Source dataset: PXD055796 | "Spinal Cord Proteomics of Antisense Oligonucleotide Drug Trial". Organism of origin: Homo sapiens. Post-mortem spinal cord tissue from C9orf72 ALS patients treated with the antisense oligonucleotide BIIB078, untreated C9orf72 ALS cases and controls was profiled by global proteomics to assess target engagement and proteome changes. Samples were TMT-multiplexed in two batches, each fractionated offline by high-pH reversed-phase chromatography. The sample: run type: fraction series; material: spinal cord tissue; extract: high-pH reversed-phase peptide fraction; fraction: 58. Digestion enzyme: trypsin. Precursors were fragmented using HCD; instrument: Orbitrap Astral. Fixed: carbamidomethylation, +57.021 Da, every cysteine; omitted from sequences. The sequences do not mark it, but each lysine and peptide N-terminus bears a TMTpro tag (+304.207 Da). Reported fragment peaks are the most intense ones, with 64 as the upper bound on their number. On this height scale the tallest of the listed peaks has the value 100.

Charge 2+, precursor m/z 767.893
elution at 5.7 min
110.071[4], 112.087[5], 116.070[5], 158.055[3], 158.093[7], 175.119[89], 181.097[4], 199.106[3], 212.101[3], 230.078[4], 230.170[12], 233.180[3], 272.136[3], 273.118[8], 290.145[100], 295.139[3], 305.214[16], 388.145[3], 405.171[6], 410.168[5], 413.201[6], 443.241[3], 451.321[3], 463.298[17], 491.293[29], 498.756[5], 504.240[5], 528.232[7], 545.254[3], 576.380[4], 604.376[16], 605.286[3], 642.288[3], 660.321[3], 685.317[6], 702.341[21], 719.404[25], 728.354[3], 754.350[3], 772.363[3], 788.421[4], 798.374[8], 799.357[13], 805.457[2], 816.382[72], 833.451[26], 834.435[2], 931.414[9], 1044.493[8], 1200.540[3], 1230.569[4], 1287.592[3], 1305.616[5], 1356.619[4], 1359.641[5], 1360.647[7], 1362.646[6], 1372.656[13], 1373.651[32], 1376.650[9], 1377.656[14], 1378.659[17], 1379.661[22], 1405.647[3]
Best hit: WIDNPTVDDR
Assignment confidence: high
Modified residues: only the fixed ones
Share of listed intensity explained: 71%
Bond coverage: 9 of 9
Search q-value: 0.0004
Species: Homo sapiens
Precursor neutral mass: 1533.771 Da
Order not fixed by the main ion series: none
Labelled peaks:
110.071[4] [?], 112.087[5] [immonium R-NH3], 116.070[5] [?], 158.055[3] [?], 158.093[7] [y1-NH3], 175.119[89] [y1], 181.097[4] [int PT-H2O], 199.106[3] [int PT], 212.101[3] [int NP], 230.078[4] [int DN], 230.170[12] [?], 233.180[3] [?], 272.136[3] [y2-H2O], 273.118[8] [y2-NH3], 290.145[100] [y2], 295.139[3] [?], 305.214[16] [cleaved tag], 388.145[3] [y3-NH3], 405.171[6] [y3], 410.168[5] [?], 413.201[6] [int PTVD], 443.241[3] [?], 451.321[3] [?], 463.298[17] [a1], 491.293[29] [b1], 498.756[5] [?], 504.240[5] [y4], 528.232[7] [int PTVDD], 545.254[3] [?], 576.380[4] [a2], 604.376[16] [b2], 605.286[3] [y5], 642.288[3] [?], 660.321[3] [?], 685.317[6] [y6-NH3], 702.341[21] [y6], 719.404[25] [b3], 728.354[3] [?], 754.350[3] [?], 772.363[3] [?], 788.421[4] [?], 798.374[8] [y7-H2O], 799.357[13] [y7-NH3], 805.457[2] [?], 816.382[72] [y7], 833.451[26] [b4], 834.435[2] [?], 931.414[9] [y8], 1044.493[8] [y9], 1200.540[3] [?], 1230.569[4] [?], 1287.592[3] [?], 1305.616[5] [?], 1356.619[4] [?], 1359.641[5] [?], 1360.647[7] [?], 1362.646[6] [?], 1372.656[13] [?], 1373.651[32] [?], 1376.650[9] [?], 1377.656[14] [?], 1378.659[17] [?], 1379.661[22] [?], 1405.647[3] [?]